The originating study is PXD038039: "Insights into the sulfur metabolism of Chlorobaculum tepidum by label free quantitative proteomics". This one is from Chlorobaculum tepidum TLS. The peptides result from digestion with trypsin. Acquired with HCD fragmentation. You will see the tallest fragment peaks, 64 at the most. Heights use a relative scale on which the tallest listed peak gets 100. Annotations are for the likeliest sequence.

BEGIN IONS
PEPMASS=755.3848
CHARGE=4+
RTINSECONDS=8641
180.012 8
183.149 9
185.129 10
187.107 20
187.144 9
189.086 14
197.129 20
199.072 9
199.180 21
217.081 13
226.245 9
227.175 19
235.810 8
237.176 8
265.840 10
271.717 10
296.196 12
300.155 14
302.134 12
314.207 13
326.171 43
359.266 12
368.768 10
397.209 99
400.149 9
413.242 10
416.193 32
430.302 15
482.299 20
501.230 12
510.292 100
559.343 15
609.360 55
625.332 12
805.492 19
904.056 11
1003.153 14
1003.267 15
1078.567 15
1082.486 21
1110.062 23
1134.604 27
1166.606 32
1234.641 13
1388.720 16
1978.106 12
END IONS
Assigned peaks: 1166.606 is y20++ | 1134.604 is y20-CH4SO++ | 1110.062 is y19++ | 187.107 is b2 | 805.492 is y6 | 1388.720 is y12 | 1234.641 is y10 | 302.134 is b3
What it could be:
1. SVDTGNIITM[Oxidation]DRTPIGPDENAFELLKR	90%
Modifications: oxidation on M10 | Chemical formula: C129H212N36O45S | Precursor error: -0.9 ppm | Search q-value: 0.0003 | Protein's organism: Chlorobaculum tepidum | Observed mass: 3017.510 Da | Order taken from the database: S1-V2, T4-I7, T9-I15, G16-P17, D18-A21, F22-R27